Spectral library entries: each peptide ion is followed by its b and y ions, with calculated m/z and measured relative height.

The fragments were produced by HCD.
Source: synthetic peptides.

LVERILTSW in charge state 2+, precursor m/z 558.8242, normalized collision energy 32
205.097 100 y1
213.160 15 b2
292.129 72 y2
306.197 1 b5++
342.202 2 b3
393.177 7 y3
413.263 1 b7++
498.303 23 b4
611.388 21 b5
724.472 65 b6
775.446 10 y6
825.519 51 b7
904.489 84 y7
912.551 61 b8
1003.557 22 y8

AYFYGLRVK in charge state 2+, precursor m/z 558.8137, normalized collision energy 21
147.113 7 y1
235.108 43 b2
246.181 3 y2
368.229 3 y6++
382.176 38 b3
402.282 6 y3
436.227 3 b7++
441.763 100 y7++
515.366 7 y4
523.295 19 y8++
545.239 7 b4
572.388 58 y5
715.345 2 b6
735.451 63 y6
871.446 7 b7
882.520 61 y7
970.515 8 b8

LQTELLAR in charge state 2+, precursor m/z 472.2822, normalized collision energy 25
175.119 3 y1
242.150 48 b2
246.156 7 y2
343.198 4 b3
359.240 8 y3
415.740 6 y7++
472.240 1 b4
472.324 14 y4
601.367 13 y5
702.414 100 y6
830.473 5 y7

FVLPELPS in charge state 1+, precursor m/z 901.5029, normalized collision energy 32
203.103 99 y2
247.144 100 b2
316.187 54 y3
360.228 48 b3
457.281 9 b4
542.282 82 y5
586.324 84 b5
655.366 19 y6
699.408 25 b6